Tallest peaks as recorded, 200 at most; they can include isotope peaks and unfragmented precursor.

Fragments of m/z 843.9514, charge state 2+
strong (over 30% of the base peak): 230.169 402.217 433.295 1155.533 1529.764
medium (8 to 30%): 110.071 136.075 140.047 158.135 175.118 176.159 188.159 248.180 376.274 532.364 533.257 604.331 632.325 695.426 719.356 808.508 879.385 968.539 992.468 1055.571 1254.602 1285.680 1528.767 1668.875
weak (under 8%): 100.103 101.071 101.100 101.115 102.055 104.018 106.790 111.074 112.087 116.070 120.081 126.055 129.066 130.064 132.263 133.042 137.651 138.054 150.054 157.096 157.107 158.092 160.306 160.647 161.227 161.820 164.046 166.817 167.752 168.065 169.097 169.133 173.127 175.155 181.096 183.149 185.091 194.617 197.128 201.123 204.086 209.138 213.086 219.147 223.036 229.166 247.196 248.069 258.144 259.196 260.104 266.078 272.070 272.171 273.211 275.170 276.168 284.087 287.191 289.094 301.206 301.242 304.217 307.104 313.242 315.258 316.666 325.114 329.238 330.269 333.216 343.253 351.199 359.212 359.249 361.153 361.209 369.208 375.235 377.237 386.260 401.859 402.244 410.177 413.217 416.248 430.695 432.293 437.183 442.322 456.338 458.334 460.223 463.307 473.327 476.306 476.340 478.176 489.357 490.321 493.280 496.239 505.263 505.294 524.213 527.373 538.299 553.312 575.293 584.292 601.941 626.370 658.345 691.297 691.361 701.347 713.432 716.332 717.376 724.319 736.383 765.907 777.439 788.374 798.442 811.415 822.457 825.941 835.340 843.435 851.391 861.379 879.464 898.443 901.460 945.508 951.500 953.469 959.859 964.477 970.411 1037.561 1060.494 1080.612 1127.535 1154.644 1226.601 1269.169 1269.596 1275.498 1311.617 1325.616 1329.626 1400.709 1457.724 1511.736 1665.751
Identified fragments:
| m/z | ion |
|---|---|
| 376.274 | y1 |
| 433.295 | y2 |
| 532.364 | y3 |
| 695.426 | y4 |
| 808.508 | y5 |
| 968.539 | y6 |
| 1055.571 | y7 |
| 1154.644 | y8 |
| 1285.680 | y9 |
| 1400.709 | y10 |
| 287.191 | b1 |
| 402.217 | b2 |
| 533.257 | b3 |
| 632.325 | b4 |
| 719.356 | b5 |
| 879.385 | b6 |
| 992.468 | b7 |
| 1155.533 | b8 |
| 1254.602 | b9 |
| 1311.617 | b10 |
| 359.249 | y1-17 |
| 1037.561 | y7-18 |
| 701.347 | b5-18 |
| 861.379 | b6-18 |
| 259.196 | a1 |
| 505.263 | a3 |
| 604.331 | a4 |
| 691.361 | a5 |
| 851.391 | a6 |
| 964.477 | a7 |
| 1127.535 | a8 |
| 1226.601 | a9 |
| 157.096 | internal VG |
| 248.069 | internal SC[Carbamidomethyl] |
| 361.153 | internal SC[Carbamidomethyl]L |
| 437.183 | internal C[Carbamidomethyl]LY |
| 460.223 | internal VSC[Carbamidomethyl]L |
| 478.176 | internal MVSC[Carbamidomethyl] |
| 524.213 | internal SC[Carbamidomethyl]LY |
| 133.042 | immonium C(cam) |
| 136.075 | immonium Y |
| 230.169 | tag ion |
Rank 1: [TMT6plex]-GDMVSC[Carbamidomethyl]LYVGK[TMT6plex] - 0.99
Modifications: a TMT 6/10/11-plex tag on the N-terminus, carbamidomethylation on C6 and a TMT 6/10/11-plex tag on K11 | Formula: C68[13C]8H125N15[15N]2O21S2 | Calculated mass: 1685.8886 Da | Backbone bonds with an ion: 10 of 10 | Protein match: peptidylprolyl isomerase (NEMVEDRAFT_v1g129106, A7SRS8) | Species: Nematostella vectensis

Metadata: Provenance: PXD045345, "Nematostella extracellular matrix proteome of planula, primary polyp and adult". Sample origin: Nematostella vectensis. Recorded for this sample: material: decellularized mesoglea (extracellular matrix). Protein digestion was performed with trypsin. Measured on Q Exactive.